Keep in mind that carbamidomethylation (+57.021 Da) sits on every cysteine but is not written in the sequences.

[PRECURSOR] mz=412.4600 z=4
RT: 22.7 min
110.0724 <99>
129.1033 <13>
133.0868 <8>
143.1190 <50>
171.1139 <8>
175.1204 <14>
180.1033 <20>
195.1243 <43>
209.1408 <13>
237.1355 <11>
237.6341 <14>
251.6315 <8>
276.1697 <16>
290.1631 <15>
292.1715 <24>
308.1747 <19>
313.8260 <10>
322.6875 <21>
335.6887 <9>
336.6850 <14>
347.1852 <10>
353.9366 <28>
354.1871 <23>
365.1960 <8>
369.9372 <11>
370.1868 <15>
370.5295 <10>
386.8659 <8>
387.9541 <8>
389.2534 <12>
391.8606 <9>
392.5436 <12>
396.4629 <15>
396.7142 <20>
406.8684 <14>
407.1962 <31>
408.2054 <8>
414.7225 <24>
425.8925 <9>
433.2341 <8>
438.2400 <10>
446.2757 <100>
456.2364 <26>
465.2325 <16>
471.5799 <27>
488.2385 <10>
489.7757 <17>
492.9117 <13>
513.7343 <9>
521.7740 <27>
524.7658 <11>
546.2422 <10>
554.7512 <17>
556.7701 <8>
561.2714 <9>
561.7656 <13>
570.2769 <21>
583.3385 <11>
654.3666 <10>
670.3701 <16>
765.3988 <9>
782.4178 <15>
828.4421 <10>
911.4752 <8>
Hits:
#1 GLHVQHM[+15.9949]GTSHGITR 0.90
Precursor error: +0.1 ppm | Explained intensity: 51% | Precursor neutral mass: 1645.811 Da | Residues whose order the peaks leave open: G1-L2, V4-Q5, G8-T9
Peak identities: 110.0724 imm H; 143.1190 a2; 171.1139 b2; 175.1204 y1; 209.1408 internal HV-CO; 237.1355 internal HV; 276.1697 y2; 290.1631 b3-H2O; 292.1715 y5++; 308.1747 b3; 335.6887 y6++; 336.6850 b6++; 365.1960 internal HVQ; 369.9372 y13++++; 370.1868 y13++++ isotope; 389.2534 y3; 396.4629 parent-CH4SO++++; 396.7142 parent-CH4SO++++ isotope; 408.2054 parent-NH3++++; 414.7225 y8++; 446.2757 y4; 488.2385 y9++; 492.9117 y13+++; 556.7701 y10++; 583.3385 y5; 670.3701 y6; 828.4421 y8; 911.4752 y9-CH4SO

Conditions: This sample is of Homo sapiens origin. Method used for fragmentation: HCD.